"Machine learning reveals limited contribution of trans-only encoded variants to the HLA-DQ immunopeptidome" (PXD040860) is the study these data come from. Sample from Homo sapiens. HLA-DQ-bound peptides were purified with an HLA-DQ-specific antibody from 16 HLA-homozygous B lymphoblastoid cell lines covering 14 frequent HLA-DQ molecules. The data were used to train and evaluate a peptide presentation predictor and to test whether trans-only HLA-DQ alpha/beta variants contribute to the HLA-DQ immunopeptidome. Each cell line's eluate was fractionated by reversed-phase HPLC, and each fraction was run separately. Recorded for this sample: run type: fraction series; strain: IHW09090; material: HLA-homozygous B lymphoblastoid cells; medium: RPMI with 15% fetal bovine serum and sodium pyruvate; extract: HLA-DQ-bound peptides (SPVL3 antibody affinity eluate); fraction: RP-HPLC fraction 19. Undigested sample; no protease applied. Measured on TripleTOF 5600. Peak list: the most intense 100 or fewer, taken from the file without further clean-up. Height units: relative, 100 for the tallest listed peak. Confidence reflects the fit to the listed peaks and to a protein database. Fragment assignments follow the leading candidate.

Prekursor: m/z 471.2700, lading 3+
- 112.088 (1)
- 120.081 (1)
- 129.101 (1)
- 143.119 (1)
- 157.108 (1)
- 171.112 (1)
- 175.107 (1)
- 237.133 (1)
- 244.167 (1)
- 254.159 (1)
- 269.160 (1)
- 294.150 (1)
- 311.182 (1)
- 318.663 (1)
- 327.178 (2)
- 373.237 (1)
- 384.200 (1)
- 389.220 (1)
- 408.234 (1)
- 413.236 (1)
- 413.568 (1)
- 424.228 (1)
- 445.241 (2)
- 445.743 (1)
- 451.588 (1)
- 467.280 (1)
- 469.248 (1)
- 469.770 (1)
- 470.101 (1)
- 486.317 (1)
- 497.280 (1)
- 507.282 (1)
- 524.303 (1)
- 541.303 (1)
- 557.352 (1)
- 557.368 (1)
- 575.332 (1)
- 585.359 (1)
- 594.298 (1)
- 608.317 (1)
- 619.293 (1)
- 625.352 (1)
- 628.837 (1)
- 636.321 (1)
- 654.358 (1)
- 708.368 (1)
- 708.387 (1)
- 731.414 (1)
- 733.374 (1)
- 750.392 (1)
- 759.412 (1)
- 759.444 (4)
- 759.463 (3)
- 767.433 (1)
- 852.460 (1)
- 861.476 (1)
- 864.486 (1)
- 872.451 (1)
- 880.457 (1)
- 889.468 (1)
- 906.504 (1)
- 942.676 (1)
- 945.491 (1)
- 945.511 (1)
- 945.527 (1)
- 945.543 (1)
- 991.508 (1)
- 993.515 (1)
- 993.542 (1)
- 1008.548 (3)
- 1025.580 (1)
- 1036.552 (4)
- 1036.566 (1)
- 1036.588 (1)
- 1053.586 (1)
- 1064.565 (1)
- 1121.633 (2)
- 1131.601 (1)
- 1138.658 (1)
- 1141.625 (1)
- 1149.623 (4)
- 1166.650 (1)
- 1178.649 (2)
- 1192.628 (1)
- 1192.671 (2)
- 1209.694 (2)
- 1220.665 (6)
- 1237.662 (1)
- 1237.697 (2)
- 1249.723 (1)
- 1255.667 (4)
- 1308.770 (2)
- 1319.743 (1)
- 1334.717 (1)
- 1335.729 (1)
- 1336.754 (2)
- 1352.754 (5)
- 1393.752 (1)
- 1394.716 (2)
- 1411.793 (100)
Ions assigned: {"112.088": "imm R-NH3", "120.081": "imm F", "175.107": "y2", "237.133": "b2-NH3", "254.159": "b2", "294.150": "b3-NH3", "311.182": "b3", "318.663": "b6-NH3++", "327.178": "b6++", "445.241": "b8-NH3++", "445.743": "b8-NH3++ M+1", "467.280": "b4", "507.282": "b5-NH3", "524.303": "b5", "594.298": "int(PGRGEP)", "636.321": "b6-NH3", "733.374": "b7-NH3", "750.392": "b7", "759.444": "y7", "889.468": "b8-NH3", "906.504": "b8", "945.511": "y9", "1025.580": "a9", "1036.552": "b9-NH3", "1053.586": "b9", "1138.658": "a10", "1141.625": "y11-NH3", "1149.623": "b10-NH3", "1166.650": "b10", "1209.694": "a11", "1220.665": "b11-NH3", "1237.662": "y12-H2O", "1237.697": "b11", "1255.667": "y12", "1308.770": "a12", "1319.743": "b12-NH3", "1336.754": "b12", "1411.793": "parent"}
Peptide matches:
  RPGRGEPRFIAVG: probable
Formula: C62H102N22O16
Calculated monoisotopic mass: 1410.7844 Da
Error: +2.7 ppm
Stretches of unproven order: none